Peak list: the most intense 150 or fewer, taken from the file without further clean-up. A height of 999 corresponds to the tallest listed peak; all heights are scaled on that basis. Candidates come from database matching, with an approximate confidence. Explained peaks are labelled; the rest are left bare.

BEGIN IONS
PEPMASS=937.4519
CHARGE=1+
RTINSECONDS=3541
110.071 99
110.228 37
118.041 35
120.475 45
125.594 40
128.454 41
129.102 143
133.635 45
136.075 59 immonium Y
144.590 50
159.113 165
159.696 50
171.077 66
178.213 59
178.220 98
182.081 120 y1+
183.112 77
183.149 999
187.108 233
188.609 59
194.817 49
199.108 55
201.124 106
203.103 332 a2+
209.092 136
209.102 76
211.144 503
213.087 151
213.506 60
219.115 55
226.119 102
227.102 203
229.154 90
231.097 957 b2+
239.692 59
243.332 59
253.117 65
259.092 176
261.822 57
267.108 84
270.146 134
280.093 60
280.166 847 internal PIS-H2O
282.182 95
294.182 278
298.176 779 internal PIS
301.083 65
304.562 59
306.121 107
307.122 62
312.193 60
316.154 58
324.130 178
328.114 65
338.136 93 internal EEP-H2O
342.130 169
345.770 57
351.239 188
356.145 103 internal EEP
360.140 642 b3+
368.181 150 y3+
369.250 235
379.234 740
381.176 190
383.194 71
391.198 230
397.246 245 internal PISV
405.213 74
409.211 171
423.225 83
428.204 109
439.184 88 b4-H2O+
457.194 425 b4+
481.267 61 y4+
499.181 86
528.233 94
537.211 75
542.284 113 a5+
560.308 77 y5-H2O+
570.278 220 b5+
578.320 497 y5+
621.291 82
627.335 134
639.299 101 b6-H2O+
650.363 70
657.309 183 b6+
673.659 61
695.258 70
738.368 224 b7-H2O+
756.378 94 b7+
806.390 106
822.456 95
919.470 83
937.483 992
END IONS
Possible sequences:
  TEEPISVY - almost certain
Chemical formula: C42H64N8O16
Calculated monoisotopic mass: 936.4440 Da
Precursor error: +0.6 ppm
Cleavages seen: 6 of 7
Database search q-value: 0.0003
Protein: NHL repeat-containing protein 2 (NHLRC2, Q8NBF2)
Measured neutral mass: 936.445 Da
Residues the ladder does not order: T1-E2

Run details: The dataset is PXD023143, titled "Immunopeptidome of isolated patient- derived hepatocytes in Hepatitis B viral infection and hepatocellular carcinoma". The material is from Homo sapiens. Experimental condition: extract: HLA-I bound peptides (immunoprecipitation). No protease step here; the peptides were measured undigested. Fragment spectra were generated by HCD and measured on Orbitrap Fusion Lumos.